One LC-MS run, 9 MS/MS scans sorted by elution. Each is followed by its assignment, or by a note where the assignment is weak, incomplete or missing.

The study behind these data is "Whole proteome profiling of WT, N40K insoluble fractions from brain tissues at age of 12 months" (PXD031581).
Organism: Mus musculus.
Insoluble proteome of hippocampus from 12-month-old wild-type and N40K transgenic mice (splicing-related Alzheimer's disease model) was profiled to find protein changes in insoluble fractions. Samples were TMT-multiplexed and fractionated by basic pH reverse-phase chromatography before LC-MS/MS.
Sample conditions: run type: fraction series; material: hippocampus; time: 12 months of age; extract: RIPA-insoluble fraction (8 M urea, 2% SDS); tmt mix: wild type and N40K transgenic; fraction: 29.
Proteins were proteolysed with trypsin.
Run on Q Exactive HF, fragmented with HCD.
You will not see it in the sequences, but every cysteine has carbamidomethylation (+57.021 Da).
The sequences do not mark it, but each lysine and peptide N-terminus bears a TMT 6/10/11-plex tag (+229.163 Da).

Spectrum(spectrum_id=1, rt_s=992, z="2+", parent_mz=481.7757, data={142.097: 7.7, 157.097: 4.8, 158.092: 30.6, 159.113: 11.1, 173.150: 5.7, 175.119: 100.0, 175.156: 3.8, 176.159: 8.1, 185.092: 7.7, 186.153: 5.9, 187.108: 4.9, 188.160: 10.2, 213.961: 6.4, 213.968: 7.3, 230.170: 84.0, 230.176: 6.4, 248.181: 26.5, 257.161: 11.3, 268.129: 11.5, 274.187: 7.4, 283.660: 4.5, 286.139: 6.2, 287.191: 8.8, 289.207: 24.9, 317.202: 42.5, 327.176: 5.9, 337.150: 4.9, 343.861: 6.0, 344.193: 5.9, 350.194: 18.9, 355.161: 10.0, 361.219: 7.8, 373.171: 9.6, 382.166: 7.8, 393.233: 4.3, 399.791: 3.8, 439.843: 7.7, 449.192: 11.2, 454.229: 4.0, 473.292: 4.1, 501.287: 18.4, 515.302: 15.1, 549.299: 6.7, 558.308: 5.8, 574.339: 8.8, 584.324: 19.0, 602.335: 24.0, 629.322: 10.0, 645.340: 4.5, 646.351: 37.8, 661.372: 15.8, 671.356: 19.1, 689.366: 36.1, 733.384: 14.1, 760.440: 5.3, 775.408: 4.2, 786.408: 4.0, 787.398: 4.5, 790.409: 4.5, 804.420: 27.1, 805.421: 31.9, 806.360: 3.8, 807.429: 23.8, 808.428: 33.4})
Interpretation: SPSTSVR
Est. probability: 0.99
Modifications: only the fixed ones | Chemical formula: C37[13C]4H72N11[15N]O14 | Measured neutral mass: 961.537 Da | Order not fixed by the main ion series: none
Peak assignments: 175.119 y1 | 230.170 whole tag | 317.202 b1 | 646.351 y6 | 689.366 b5 | 158.092 y1-17 | 289.207 a1 | 602.335 b4 | 671.356 b5-18 | 584.324 b4-18 | 501.287 b3 | 661.372 a5 | 268.129 int PST-18 | 257.161 y2-17 | 159.113 int SV-28 | 629.322 y6-17 | 373.171 int PSTS | 574.339 a4 | 361.219 y3 | 185.092 int PS | 274.187 y2 | 549.299 y5 | 286.139 int PST | 344.193 y3-17 | 187.108 int SV | 157.097 int PS-28 | 473.292 a3

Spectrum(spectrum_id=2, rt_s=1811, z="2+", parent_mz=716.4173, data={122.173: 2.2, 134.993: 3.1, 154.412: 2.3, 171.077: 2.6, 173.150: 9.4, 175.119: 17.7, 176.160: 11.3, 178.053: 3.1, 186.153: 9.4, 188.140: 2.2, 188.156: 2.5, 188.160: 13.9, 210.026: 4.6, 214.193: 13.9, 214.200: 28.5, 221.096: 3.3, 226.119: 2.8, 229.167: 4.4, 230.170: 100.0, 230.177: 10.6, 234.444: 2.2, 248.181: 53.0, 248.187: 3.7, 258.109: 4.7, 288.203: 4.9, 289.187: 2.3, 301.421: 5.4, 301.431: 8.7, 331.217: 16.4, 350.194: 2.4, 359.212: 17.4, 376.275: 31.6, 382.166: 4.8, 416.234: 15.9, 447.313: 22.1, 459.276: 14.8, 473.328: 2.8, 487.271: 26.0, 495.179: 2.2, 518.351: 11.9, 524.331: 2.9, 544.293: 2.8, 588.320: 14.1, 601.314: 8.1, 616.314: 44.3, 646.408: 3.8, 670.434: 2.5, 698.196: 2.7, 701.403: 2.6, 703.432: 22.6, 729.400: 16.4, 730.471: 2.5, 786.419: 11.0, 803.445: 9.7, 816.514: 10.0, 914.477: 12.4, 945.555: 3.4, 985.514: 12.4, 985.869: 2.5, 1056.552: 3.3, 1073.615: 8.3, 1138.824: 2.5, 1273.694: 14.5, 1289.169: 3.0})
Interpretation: EGAELGQAAK
Est. probability: 0.99
Modifications: only the fixed ones | Chemical formula: C56[13C]8H108N14[15N]2O20 | Measured neutral mass: 1430.820 Da | Order not fixed by the main ion series: none
Peak assignments: 230.170 whole tag | 616.314 b4 | 376.275 y1 | 487.271 b3 | 703.432 y5 | 447.313 y2 | 359.212 b1 | 331.217 a1 | 729.400 b5 | 416.234 b2 | 459.276 a3 | 588.320 a4 | 985.514 b8 | 914.477 b7 | 518.351 y3 | 786.419 b6 | 816.514 y6 | 1073.615 y9 | 258.109 int GAE | 646.408 y4 | 945.555 y7 | 1056.552 b9 | 701.403 a5

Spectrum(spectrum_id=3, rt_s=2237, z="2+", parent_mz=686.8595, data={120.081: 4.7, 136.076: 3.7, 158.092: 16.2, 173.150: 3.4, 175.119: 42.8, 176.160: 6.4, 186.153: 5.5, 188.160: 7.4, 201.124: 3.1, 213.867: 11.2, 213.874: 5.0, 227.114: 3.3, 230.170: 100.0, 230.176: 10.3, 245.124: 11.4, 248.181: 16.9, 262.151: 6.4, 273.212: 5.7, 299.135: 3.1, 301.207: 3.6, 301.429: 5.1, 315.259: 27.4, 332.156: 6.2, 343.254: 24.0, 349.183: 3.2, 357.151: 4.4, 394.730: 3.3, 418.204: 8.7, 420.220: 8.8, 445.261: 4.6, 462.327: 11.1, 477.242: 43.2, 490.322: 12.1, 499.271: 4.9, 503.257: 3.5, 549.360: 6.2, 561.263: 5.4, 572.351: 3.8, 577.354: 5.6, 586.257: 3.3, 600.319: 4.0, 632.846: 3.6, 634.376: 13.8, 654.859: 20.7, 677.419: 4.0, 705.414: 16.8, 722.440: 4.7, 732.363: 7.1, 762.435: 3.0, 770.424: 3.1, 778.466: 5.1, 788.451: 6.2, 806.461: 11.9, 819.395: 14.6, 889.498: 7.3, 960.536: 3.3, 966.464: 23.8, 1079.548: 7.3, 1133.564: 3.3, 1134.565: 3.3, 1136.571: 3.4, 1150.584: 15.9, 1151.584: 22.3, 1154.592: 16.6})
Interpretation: LFSGATM(+15.99)ASSR
Est. probability: 0.99
Modifications: oxidation on M7 | Chemical formula: C55[13C]4H98N15[15N]O19S | Measured neutral mass: 1371.704 Da | Order not fixed by the main ion series: none
Peak assignments: 230.170 whole tag | 175.119 y1 | 315.259 a1 | 343.254 b1 | 966.464 y10-64 | 654.859 precursor-64^2 | 705.414 b5 | 158.092 y1-17 | 819.395 y9-64 | 634.376 b4 | 490.322 b2 | 806.461 b6 | 245.124 y2-17 | 462.327 a2 | 420.220 y4 | 889.498 b7-64 | 732.363 y8-64 | 262.151 y2 | 549.360 a3 | 788.451 b6-18 | 332.156 y3-17 | 577.354 b3 | 778.466 a6 | 120.081 immonium F | 677.419 a5 | 503.257 y5-64 | 960.536 b8-64 | 349.183 y3

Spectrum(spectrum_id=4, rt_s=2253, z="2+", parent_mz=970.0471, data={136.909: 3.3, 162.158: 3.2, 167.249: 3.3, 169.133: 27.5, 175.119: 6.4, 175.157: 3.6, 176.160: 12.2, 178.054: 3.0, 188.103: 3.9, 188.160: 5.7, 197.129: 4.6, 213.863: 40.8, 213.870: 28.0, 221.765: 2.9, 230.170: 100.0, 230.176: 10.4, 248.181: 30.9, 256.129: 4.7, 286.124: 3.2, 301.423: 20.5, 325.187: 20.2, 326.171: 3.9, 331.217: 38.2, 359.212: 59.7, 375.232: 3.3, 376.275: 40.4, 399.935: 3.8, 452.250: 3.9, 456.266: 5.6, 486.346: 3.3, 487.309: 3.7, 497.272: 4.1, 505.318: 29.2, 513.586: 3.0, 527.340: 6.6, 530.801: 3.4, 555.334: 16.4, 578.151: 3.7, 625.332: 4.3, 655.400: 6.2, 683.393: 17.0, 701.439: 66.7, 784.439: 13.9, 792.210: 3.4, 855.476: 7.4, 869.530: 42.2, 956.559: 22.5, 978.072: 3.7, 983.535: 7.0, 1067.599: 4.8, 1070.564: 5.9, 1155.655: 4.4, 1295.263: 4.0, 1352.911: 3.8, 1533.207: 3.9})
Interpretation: EPVQTAQSPAPVEK
Est. probability: 0.99
Modifications: only the fixed ones | Chemical formula: C80[13C]8H145N19[15N]2O27 | Measured neutral mass: 1938.080 Da | Order not fixed by the main ion series: P9-A10, P11-V12
Peak assignments: 230.170 whole tag | 701.439 y4 | 359.212 b1 | 869.530 y6 | 376.275 y1 | 331.217 a1 | 505.318 y2 | 169.133 int PV-28 | 956.559 y7 | 325.187 int PVQ | 683.393 b4 | 555.334 b3 | 784.439 b5 | 855.476 b6 | 983.535 b7 | 527.340 a3 | 655.400 a4 | 1070.564 b8 | 456.266 b2 | 1067.599 y8-17 | 256.129 int SPA | 197.129 int PV | 1155.655 y9 | 625.332 int PVQTAQ | 497.272 int PVQTA | 326.171 int PVE | 487.309 y2-18

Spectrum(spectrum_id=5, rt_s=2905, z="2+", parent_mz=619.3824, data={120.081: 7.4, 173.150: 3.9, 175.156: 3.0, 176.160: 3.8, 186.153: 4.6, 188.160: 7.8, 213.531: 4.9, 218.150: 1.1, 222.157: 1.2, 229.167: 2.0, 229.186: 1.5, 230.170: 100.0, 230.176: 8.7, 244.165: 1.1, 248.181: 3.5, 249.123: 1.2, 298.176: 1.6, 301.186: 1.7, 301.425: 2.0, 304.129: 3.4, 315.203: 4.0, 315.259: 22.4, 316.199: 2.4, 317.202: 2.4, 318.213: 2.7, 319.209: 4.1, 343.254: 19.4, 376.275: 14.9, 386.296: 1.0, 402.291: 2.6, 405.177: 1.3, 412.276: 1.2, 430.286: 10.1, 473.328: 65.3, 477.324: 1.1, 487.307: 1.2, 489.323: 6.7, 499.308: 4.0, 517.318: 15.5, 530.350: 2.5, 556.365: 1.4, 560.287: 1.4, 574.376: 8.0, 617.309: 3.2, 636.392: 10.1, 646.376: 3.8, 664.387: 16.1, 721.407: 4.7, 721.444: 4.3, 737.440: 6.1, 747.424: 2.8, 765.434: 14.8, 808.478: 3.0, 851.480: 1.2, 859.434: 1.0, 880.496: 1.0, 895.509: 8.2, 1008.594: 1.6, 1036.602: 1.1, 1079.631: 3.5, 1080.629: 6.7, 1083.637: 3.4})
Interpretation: ISSFTPK
Est. probability: 0.99
Modifications: only the fixed ones | Chemical formula: C52[13C]8H98N10[15N]2O15 | Measured neutral mass: 1236.750 Da | Order not fixed by the main ion series: none
Peak assignments: 230.170 whole tag | 473.328 y2 | 315.259 a1 | 343.254 b1 | 664.387 b4 | 517.318 b3 | 376.275 y1 | 765.434 b5 | 430.286 b2 | 636.392 a4 | 895.509 y6 | 574.376 y3 | 120.081 immonium F | 489.323 a3 | 737.440 a5 | 721.444 y4 | 499.308 b3-18 | 646.376 b4-18 | 808.478 y5 | 747.424 b5-18 | 402.291 a2 | 556.365 y3-18 | 249.123 int FT | 412.276 b2-18

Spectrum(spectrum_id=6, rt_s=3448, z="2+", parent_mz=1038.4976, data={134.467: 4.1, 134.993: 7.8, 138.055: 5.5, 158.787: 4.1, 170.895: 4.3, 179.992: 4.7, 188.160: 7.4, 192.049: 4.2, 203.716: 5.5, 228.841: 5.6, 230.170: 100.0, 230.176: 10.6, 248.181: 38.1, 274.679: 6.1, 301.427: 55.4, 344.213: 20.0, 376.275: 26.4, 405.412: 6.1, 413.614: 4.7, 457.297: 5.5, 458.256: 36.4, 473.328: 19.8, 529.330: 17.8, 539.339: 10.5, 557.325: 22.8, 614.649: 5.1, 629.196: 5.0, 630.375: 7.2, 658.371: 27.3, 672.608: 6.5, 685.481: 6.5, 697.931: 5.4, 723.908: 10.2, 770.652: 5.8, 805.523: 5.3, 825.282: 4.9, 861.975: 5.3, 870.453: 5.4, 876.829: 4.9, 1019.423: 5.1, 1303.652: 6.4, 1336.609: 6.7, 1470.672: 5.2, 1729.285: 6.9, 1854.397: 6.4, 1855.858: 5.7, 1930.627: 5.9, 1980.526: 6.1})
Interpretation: NNVTPDM(+15.99)MEEMYK
Est. probability: 0.35
Next best: NNVTPDMM(+15.99)EEMYK, probability 0.30; NNVTPDMMEEM(+15.99)YK, probability 0.30
The doubt is over which residue is modified.
Measured neutral mass: 2074.981 Da
Peak assignments under the best match: 230.170 whole tag | 458.256 b2 | 658.371 b4 | 376.275 y1 | 557.325 b3 | 344.213 b1 | 529.330 a3 | 539.339 y2 | 630.375 a4 | 870.453 b6

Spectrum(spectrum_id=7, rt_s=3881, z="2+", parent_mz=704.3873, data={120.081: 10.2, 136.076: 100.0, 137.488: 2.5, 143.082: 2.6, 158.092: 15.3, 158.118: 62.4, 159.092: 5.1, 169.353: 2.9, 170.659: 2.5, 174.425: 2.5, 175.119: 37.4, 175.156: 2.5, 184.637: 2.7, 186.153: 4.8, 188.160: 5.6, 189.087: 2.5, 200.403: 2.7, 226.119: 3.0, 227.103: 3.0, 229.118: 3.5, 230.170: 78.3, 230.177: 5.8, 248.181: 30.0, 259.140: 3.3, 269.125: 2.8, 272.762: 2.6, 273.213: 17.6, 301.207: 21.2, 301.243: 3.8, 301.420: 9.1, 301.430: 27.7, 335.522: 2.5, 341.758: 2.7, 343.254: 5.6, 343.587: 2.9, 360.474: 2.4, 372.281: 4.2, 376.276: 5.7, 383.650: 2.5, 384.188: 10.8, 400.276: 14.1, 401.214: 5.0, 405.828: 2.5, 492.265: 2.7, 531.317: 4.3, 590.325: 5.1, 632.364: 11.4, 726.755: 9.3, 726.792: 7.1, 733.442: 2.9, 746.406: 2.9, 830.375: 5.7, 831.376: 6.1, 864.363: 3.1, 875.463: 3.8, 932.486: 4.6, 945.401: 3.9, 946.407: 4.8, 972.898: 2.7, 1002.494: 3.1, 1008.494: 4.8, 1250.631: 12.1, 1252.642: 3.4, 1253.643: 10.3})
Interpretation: AVMTWGGLSTR
Est. probability: 0.99
Modifications: only the fixed ones | Chemical formula: C59[13C]4H103N16[15N]O17S | Measured neutral mass: 1406.760 Da | Order not fixed by the main ion series: L8-T10
Peak assignments: 230.170 whole tag | 175.119 y1 | 301.207 b1 | 273.213 a1 | 158.092 y1-17 | 400.276 b2 | 632.364 b4 | 590.325 y6 | 159.092 immonium W | 1008.494 y9 | 932.486 b7 | 531.317 b3 | 372.281 a2 | 875.463 b6 | 259.140 y2-17

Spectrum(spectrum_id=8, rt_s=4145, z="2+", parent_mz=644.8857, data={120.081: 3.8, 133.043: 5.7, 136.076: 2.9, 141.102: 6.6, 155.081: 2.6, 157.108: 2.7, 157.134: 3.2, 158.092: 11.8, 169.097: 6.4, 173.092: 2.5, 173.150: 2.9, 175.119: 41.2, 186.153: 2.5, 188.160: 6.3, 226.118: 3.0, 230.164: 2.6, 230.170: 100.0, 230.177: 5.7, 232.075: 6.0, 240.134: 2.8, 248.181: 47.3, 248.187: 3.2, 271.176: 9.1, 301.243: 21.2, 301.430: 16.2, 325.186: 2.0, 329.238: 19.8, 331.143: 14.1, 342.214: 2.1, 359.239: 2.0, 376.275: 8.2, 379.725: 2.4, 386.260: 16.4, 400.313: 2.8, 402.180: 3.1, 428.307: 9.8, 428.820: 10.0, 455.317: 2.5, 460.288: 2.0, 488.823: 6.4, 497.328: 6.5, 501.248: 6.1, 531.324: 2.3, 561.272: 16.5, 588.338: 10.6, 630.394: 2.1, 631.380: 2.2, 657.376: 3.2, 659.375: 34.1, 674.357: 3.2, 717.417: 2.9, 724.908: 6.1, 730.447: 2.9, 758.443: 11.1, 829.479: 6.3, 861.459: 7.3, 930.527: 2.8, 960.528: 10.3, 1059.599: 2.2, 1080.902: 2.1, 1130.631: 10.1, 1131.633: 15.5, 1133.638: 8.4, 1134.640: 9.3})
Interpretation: VVCAVATALR
Est. probability: 0.99
Modifications: only the fixed ones | Chemical formula: C53[13C]4H102N15[15N]O15S | Measured neutral mass: 1287.757 Da | Order not fixed by the main ion series: A8-L9
Peak assignments: 230.170 whole tag | 175.119 y1 | 659.375 b4 | 301.243 a1 | 329.238 b1 | 331.143 int VCA | 158.092 y1-17 | 758.443 b5 | 588.338 b3 | 960.528 y9 | 428.307 b2 | 271.176 y2-17 | 861.459 y8 | 829.479 b6 | 133.043 immonium C(cam) | 402.180 int CAVA | 730.447 a5 | 930.527 b7 | 400.313 a2 | 157.108 y1-18 | 531.324 y5 | 631.380 a4 | 630.394 y6 | 342.214 y3-17 | 359.239 y3 | 460.288 y4

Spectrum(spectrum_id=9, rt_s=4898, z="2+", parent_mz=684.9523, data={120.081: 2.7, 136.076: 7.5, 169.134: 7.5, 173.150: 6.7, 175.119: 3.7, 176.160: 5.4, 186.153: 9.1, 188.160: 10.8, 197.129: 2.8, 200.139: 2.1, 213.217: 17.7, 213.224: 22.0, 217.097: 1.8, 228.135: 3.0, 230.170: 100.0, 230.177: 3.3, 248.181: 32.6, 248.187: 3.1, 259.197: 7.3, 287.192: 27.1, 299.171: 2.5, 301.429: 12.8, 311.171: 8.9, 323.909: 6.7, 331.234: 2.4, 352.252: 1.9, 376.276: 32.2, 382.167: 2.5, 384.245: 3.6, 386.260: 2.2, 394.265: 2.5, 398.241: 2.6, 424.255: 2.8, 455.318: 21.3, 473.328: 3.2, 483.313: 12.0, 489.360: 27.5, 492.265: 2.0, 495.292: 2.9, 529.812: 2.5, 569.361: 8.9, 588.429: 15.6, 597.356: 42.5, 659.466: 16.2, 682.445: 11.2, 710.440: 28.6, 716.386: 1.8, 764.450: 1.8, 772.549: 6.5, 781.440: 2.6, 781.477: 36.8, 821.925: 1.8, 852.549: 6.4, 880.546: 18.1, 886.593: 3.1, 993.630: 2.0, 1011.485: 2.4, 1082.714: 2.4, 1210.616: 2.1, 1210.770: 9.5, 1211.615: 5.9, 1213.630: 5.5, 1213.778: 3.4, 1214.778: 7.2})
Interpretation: GPVNLAVLK
Est. probability: 0.99
Modifications: only the fixed ones | Chemical formula: C58[13C]8H115N13[15N]2O15 | Measured neutral mass: 1367.890 Da | Order not fixed by the main ion series: none
Peak assignments: 230.170 whole tag | 597.356 b4 | 781.477 b6 | 376.276 y1 | 710.440 b5 | 489.360 y2 | 287.192 b1 | 455.318 a3 | 880.546 b7 | 659.466 y4 | 588.429 y3 | 483.313 b3 | 682.445 a5 | 569.361 a4 | 311.171 int PVN | 169.134 int PV-28 | 259.197 a1 | 772.549 y5 | 852.549 a7 | 384.245 b2 | 886.593 y6 | 228.135 int NL | 495.292 int PVNLA | 197.129 int PV | 424.255 int PVNL | 398.241 int VNLA | 299.171 int NLA | 1082.714 y8 | 200.139 int NL-28 | 993.630 b8 | 764.450 b6-17